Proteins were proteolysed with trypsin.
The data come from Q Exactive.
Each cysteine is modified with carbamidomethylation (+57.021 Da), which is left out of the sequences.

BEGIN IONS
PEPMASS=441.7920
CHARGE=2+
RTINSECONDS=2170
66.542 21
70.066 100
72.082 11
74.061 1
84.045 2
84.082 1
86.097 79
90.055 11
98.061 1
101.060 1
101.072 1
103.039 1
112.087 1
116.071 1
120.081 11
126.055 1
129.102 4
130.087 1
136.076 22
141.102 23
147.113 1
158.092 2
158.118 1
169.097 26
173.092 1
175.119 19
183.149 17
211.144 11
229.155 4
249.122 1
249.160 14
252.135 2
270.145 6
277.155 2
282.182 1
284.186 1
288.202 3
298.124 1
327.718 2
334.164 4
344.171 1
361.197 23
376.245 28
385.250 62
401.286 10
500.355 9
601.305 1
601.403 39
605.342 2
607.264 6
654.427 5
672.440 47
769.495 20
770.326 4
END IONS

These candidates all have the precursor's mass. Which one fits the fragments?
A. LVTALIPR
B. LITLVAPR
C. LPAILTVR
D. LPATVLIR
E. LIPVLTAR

D fits best. Matched b and y ions: 3 for A, 3 for B, 7 for C, 10 for D and 3 for E.

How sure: 0.99
Ions assigned:
m/z 70.07: immonium P
m/z 72.08: immonium V
m/z 74.06: immonium T
m/z 86.10: immonium L/I
m/z 112.09: immonium R-NH3
m/z 141.10: int(PA-CO)
m/z 158.09: y1-NH3
m/z 169.10: int(PA)
m/z 173.09: int(AT)
m/z 175.12: y1
m/z 183.15: a2
m/z 211.14: b2
m/z 252.14: int(PAT-H2O)
m/z 270.15: int(PAT)
m/z 282.18: b3
m/z 288.20: y2
m/z 327.72: y6-H2O++
m/z 376.25: y7-H2O++
m/z 385.25: y7++
m/z 401.29: y3
m/z 500.36: y4
m/z 601.40: y5
m/z 654.43: y6-H2O
m/z 672.44: y6
m/z 769.50: y7